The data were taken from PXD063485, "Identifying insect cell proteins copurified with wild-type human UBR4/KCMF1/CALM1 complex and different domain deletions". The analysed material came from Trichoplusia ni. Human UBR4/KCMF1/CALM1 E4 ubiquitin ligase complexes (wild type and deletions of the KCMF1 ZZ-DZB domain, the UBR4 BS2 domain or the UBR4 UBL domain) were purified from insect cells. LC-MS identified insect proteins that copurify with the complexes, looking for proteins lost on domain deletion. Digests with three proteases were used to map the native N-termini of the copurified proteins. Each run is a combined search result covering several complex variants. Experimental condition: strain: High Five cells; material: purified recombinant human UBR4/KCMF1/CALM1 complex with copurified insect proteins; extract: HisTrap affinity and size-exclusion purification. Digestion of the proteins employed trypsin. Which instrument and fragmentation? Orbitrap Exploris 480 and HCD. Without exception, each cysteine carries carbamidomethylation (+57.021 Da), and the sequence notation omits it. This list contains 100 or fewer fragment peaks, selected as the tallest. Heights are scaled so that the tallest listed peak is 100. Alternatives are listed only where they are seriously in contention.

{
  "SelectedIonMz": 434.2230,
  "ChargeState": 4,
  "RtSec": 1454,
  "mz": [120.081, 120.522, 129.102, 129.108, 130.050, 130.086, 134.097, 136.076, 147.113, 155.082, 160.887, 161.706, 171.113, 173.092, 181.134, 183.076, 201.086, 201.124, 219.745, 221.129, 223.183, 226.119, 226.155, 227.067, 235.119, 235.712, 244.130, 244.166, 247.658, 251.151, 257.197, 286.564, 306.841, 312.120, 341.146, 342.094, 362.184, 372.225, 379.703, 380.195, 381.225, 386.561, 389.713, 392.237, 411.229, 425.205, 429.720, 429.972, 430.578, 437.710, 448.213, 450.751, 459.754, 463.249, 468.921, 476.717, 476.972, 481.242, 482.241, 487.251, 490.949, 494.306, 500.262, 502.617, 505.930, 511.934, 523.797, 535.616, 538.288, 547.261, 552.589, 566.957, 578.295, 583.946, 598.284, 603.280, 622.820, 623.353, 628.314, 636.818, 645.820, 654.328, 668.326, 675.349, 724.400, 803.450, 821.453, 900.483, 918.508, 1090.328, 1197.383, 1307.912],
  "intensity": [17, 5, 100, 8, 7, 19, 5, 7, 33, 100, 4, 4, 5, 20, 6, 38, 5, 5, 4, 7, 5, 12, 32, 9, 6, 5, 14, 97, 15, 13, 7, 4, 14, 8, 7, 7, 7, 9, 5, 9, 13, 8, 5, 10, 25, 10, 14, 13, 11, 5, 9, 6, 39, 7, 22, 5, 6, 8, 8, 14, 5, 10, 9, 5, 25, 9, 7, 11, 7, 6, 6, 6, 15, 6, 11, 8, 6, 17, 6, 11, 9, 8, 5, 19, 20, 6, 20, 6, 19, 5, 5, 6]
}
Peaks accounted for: y1 +K 147.113 | y2 +P 244.166 | y3 +H 381.225 | y4 +L 494.306 | y4²⁺ 247.658 | y5 +E 623.353 | y6 +T 724.400 | y7 +P 821.453 | y7²⁺ 411.229 | y8 +P 918.508 | y8²⁺ 459.754 | y8³⁺ 306.841 | y9²⁺ +K 523.797 | y10³⁺ +K 392.237 | y11³⁺ +D 430.578 | y12³⁺ +D 468.921 | y13³⁺ +E 511.934 | y14³⁺ +A 535.616 | b2 +EA 201.086 | y1-H2O 129.102 | y1-NH3 130.086 | y2-H2O 226.155 | y7-H2O 803.450 | y8-H2O 900.483 | y8-H2O²⁺ 450.751 | b2-H2O 183.076 | b3-H2O 312.120 | b8-H2O²⁺ 448.213 | b10-H2O²⁺ 547.261 | b12-H2O²⁺ 668.326 | a2 173.092 | prec-H2O⁴⁺ 429.720 | prec-NH3⁴⁺ 429.972 | internal-HP 235.119 | internal-DK 244.130 | internal-LH 251.151 | internal-KK 257.197 | internal-ELH-H2O 362.184 | internal-DKK 372.225 | internal-ELH 380.195 | internal-PPTE 425.205 | internal-TELH 481.242 | internal-DDKK 487.251 | internal-PPTEL 538.288 | internal-PTELH 578.295 | internal-PPTELH 675.349
Candidate: EAEDDKKPPTELHPK
Reliability: near certain
Mods: none
Elemental formula: C75H120N20O27
Matched intensity: 66%
Cleavages seen: 14 of 14